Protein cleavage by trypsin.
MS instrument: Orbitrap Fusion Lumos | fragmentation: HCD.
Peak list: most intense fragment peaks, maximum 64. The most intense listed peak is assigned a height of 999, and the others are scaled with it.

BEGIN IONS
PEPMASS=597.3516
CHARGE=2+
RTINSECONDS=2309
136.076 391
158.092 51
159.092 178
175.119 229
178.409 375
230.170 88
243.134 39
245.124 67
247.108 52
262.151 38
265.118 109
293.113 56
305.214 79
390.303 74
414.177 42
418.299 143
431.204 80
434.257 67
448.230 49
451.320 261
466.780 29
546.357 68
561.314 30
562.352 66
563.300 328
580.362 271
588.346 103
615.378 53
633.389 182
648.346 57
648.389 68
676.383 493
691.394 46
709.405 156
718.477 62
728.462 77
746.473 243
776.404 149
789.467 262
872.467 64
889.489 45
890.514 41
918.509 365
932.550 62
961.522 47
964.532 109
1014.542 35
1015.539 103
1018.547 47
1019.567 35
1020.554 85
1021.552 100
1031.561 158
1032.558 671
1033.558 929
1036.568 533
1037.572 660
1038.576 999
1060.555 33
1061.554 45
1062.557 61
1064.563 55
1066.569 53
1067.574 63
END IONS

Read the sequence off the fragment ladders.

Precursor (2+) at m/z 597.3516: neutral mass 1192.689 Da.

In the y series, reading runs from the C-terminus and begins at water plus a proton (19.018):
y1 175.119: +156.101 = R
y2 262.151: +87.032 = S
y3 448.230: +186.079 = W
y4 561.314: +113.084 = L/I
y5 648.346: +87.032 = S
y6 776.404: +128.058 = Q
MH+ - last y ion: 417.29 = L/I with the terminal +304.21

b ladder, read from the N-terminal end, beginning with a proton (1.007):
b1 418.299: +417.292 = L/I with the terminal +304.21
b2 546.357: +128.058 = Q
b3 633.389: +87.032 = S
b4 746.473: +113.084 = L/I
b5 932.550: +186.077 = W
MH+ - H2O - last b ion: 243.14 = a gap, perhaps R + S

The spectrum is assigned to [TMTpro]-IQSIWSR, calculated mass 1192.689 Da. The ladders do not distinguish L from I.

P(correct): 99%
Annotated peaks: {"175.119": "y1+", "262.151": "y2+", "448.230": "y3+", "561.314": "y4+", "648.346": "y5+", "776.404": "y6+", "418.299": "b1+", "546.357": "b2+", "633.389": "b3+", "746.473": "b4+", "932.550": "b5+", "158.092": "y1-NH3+", "245.124": "y2-NH3+", "431.204": "y3-NH3+", "615.378": "b3-H2O+", "728.462": "b4-H2O+", "390.303": "a1+", "718.477": "a4+", "588.346": "parent-H2O++", "159.092": "imm(W)", "305.214": "whole tag"}